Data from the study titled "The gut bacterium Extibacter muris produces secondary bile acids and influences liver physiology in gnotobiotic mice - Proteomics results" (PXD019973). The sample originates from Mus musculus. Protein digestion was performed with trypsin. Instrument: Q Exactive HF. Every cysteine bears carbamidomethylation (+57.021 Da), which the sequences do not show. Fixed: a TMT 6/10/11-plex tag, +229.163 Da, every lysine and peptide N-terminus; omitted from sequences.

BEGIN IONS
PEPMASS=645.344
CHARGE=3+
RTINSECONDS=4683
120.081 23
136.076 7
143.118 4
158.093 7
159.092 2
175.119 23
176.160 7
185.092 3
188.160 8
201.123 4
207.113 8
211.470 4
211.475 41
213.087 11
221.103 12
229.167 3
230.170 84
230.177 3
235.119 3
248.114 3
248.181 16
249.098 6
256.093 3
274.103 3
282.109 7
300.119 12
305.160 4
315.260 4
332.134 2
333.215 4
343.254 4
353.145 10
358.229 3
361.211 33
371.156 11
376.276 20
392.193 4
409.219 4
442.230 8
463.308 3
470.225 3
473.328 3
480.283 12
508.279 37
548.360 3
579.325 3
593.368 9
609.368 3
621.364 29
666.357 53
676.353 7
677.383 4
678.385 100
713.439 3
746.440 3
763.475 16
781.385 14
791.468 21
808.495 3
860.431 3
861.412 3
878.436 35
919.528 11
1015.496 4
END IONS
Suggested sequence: MFLGIQHPDSAVSFR
Posterior probability: 0.98
Modifications: only the fixed ones; Chemical formula: C85[13C]4H137N22[15N]O23S; Theoretical neutral mass: 1933.0083 Da; Intensity explained: 74%; Backbone bonds with an ion: 12 of 14; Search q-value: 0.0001; Protein: Cytochrome P450 7B1 (Cyp7b1, Q60991); Species: Mus musculus; Order not fixed by the main ion series: A11-V12, S13-F14
Peak identities:
120.081  imm F
158.093  y1-NH3
175.119  y1
185.092  internal PD-CO
213.087  internal PD
230.170  tag ion
235.119  internal HP
256.093  internal DSA-H2O
274.103  internal DSA
282.109  internal PDS-H2O
300.119  internal PDS
305.160  y2-NH3
333.215  a1
361.211  b1
371.156  internal PDSA
392.193  y3-NH3
409.219  y3
470.225  internal PDSAV
480.283  a2
508.279  b2
579.325  y5
593.368  a3
621.364  b3
666.357  y6
678.385  b4
763.475  a5
781.385  y7
791.468  b5
860.431  y8-H2O
861.412  y8-NH3
878.436  y8
919.528  b6
1015.496  y9